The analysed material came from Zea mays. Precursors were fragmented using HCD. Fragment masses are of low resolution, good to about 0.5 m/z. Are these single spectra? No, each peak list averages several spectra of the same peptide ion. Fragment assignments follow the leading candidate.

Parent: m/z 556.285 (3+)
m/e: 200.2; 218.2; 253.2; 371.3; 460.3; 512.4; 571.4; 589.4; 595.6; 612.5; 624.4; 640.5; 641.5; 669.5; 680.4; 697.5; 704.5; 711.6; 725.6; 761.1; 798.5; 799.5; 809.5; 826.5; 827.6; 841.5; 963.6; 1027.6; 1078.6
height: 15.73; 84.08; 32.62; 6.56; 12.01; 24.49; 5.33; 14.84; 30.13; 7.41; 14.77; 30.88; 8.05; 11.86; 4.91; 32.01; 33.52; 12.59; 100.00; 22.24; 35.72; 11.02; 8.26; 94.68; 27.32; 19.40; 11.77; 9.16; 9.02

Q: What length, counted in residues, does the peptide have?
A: It has 14 residues.

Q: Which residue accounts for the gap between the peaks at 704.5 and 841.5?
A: Delta = 137.0; match: histidine (H) (residue mass 137.1).

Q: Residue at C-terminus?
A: Residue: lysine (K).

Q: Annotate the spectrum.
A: 218.2 (y2 +AK), 460.3 (y4 +LE), 589.4 (y5 +E), 704.5 (y6 +D), 841.5 (y7 +H), 1027.6 (y9 +GE), 512.4 (b4), 640.5 (b5 +Q), 697.5 (b6 +G), 826.5 (b7 +E), 963.6 (b8 +H), 1078.6 (b9 +D), 725.6 (b12++ +ELE), 761.1 (b13++ +A), 571.4 (y5-H2O), 680.4 (b6-NH3), 809.5 (b7-NH3), 595.6 (b10-H2O++), 371.3 (a3), 612.5 (a5), 669.5 (a6), 200.2 (y2-H2O or b3++), 641.5 (b5 isotope), 827.6 (b7 isotope)

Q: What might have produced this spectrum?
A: {"LREIQGEHDELEAK": "99%"}

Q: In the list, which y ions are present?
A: y2, y4, y5, y6, y7 and y9.